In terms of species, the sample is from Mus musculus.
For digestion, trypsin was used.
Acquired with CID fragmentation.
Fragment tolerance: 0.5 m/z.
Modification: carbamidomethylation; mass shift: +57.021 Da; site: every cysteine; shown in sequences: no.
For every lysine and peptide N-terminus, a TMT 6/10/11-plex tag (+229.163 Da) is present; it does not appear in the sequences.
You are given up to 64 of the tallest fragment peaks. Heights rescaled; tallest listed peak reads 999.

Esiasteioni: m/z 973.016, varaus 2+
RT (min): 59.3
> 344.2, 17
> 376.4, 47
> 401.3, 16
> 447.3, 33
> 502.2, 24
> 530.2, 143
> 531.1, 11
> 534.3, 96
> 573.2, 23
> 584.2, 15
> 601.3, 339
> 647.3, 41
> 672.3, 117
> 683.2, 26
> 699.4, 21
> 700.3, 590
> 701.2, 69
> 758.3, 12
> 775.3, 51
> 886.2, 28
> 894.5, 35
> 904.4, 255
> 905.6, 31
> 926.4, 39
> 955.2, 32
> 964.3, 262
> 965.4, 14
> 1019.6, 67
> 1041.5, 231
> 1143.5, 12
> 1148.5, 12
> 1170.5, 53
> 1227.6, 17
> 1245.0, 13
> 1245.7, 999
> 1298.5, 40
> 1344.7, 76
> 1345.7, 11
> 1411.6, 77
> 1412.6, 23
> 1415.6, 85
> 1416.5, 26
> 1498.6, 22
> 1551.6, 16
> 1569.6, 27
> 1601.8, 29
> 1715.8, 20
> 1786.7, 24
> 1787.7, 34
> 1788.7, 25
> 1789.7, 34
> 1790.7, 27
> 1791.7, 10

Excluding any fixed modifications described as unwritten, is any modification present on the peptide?
No.

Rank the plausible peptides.
NGEAVPEDEQISAK, probability 99%

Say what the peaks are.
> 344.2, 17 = b1
> 376.4, 47 = y1
> 401.3, 16 = ?
> 447.3, 33 = y2
> 502.2, 24 = a3
> 530.2, 143 = b3
> 531.1, 11 = b3 iso1
> 534.3, 96 = y3
> 573.2, 23 = a4
> 584.2, 15 = b4-17
> 601.3, 339 = b4
> 647.3, 41 = y4
> 672.3, 117 = a5
> 683.2, 26 = b5-17
> 699.4, 21 = y11-18(2+)
> 700.3, 590 = b5
> 701.2, 69 = b5 iso1
> 758.3, 12 = ?
> 775.3, 51 = y5
> 886.2, 28 = ?
> 894.5, 35 = ?
> 904.4, 255 = y6
> 905.6, 31 = ?
> 926.4, 39 = b7
> 955.2, 32 = ?
> 964.3, 262 = precursor-18(2+)
> 965.4, 14 = ?
> 1019.6, 67 = y7
> 1041.5, 231 = b8
> 1143.5, 12 = ?
> 1148.5, 12 = y8
> 1170.5, 53 = b9
> 1227.6, 17 = y9-18
> 1245.0, 13 = ?
> 1245.7, 999 = y9
> 1298.5, 40 = b10
> 1344.7, 76 = y10
> 1345.7, 11 = y10 iso1
> 1411.6, 77 = b11
> 1412.6, 23 = b11 iso1
> 1415.6, 85 = y11
> 1416.5, 26 = y11 iso1
> 1498.6, 22 = b12
> 1551.6, 16 = b13-18
> 1569.6, 27 = b13
> 1601.8, 29 = y13
> 1715.8, 20 = ?
> 1786.7, 24 = ?
> 1787.7, 34 = ?
> 1788.7, 25 = ?
> 1789.7, 34 = ?
> 1790.7, 27 = ?
> 1791.7, 10 = ?